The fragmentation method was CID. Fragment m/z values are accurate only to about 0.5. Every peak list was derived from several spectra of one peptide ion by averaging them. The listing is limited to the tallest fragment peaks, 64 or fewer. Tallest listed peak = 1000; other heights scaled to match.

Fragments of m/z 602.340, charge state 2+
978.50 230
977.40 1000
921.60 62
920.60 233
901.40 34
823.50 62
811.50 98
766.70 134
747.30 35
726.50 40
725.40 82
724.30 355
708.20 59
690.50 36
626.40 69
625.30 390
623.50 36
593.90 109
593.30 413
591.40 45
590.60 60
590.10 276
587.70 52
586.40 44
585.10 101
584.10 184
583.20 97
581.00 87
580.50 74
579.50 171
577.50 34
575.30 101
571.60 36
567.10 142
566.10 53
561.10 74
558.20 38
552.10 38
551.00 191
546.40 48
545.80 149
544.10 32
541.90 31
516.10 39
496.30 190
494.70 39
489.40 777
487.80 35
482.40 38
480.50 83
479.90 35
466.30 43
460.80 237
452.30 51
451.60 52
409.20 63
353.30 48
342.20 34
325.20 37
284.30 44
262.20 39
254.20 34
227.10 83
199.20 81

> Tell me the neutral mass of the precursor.
The expression (m/z − 1.00728) × 2 evaluates to 1202.665 Da.

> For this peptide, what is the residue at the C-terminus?
Residue: arginine (R).

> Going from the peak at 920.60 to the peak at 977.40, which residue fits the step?
A residue mass of 57.02, that of glycine (G), matches the observed gap of 56.80.

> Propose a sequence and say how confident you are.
{"LLGPVVESFSR": "99%"}

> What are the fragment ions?
199.20 -> a2 | 227.10 -> b2 | 262.20 -> y2 | 284.30 -> b3 | 353.30 -> a4 | 409.20 -> y3 | 460.80 -> y8²⁺ | 480.50 -> b5 or y9-H2O²⁺ | 489.40 -> y9²⁺ | 496.30 -> y4 | 545.80 -> y10²⁺ | 579.50 -> b6 | 580.50 -> b6+i | 593.30 -> prec-H2O²⁺ | 625.30 -> y5 | 626.40 -> y5+i | 690.50 -> b7-H2O | 724.30 -> y6 | 725.40 -> y6+i | 823.50 -> y7 | 920.60 -> y8 | 921.60 -> y8+i | 977.40 -> y9 | 978.50 -> y9+i